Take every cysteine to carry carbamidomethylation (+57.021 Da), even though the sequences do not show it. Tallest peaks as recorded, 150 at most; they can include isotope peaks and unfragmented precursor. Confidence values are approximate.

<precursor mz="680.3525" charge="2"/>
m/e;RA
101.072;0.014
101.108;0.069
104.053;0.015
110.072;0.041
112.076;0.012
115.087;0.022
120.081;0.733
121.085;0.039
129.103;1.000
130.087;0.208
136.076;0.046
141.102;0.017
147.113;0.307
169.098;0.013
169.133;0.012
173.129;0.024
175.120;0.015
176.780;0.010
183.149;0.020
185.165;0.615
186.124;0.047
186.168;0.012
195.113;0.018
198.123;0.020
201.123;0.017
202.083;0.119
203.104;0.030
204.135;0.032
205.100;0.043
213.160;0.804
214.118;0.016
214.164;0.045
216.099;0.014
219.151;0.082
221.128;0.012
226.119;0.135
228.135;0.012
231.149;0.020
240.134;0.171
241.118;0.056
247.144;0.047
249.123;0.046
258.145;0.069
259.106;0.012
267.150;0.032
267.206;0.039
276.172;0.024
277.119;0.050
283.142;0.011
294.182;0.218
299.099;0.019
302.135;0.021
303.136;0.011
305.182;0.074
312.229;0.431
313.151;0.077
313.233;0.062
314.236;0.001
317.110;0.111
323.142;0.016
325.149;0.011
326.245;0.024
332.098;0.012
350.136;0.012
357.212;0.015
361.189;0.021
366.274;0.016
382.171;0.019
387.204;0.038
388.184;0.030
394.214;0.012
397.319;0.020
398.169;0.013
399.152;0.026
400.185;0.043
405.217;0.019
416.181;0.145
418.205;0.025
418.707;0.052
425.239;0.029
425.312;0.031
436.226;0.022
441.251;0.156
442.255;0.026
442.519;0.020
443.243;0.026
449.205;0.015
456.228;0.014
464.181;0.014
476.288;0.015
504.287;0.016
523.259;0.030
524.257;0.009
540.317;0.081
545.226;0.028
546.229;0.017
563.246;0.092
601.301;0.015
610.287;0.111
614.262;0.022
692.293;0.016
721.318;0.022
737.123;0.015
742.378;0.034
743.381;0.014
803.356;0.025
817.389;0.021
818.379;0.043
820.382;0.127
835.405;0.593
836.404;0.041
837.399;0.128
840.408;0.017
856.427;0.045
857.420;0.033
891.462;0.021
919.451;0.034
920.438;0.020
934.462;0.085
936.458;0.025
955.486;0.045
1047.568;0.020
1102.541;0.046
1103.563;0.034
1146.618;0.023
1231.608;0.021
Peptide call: KEFVNSDVFFK, probability 99%
Elemental formula: C65H94N14O18; Mass error: +2.5 ppm; Share of listed intensity explained: 44%; Cleavages seen: 9 of 10; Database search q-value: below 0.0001; From protein: Ig-like domain-containing protein (TPHV1_120073, A0A0B7GQT3); Observed mass: 1358.690 Da
Peak assignments:
147.11 → y1
294.18 → y2
441.25 → y3
540.32 → y4
742.38 → y6
856.43 → y7
955.49 → y8
1102.54 → y9
1231.61 → y10
258.15 → b2
405.22 → b3
504.29 → b4
820.38 → b7
919.45 → b8
129.10 → y1-H2O
130.09 → y1-NH3
276.17 → y2-H2O
240.13 → b2-H2O
241.12 → b2-NH3
387.20 → b3-H2O
388.18 → b3-NH3
601.30 → b5-NH3
803.36 → b7-NH3
101.11 → a1
476.29 → a4
891.46 → a8
299.10 → NSD-H2O internal
302.14 → SDV internal
317.11 → NSD internal
361.19 → FVN internal
394.21 → VFF internal
416.18 → VNSD internal
449.21 → SDVF internal
120.08 → immonium F
121.09 → immonium F iso1
442.26 → y3 iso1
743.38 → y6 iso1
Looks chimeric with: VIVIVPQSSMTGK (2+), giving y2 204.14, b2 213.16, y3 305.18, b3 312.23, b4 425.31, y4 436.23, y5 523.26, y6 610.29, y9 934.46, y11 1146.62

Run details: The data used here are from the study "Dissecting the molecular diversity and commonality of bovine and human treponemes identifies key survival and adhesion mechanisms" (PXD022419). Sample details: material: cell pellet. Peptides were generated by digestion with trypsin. The instrument was Q Exactive.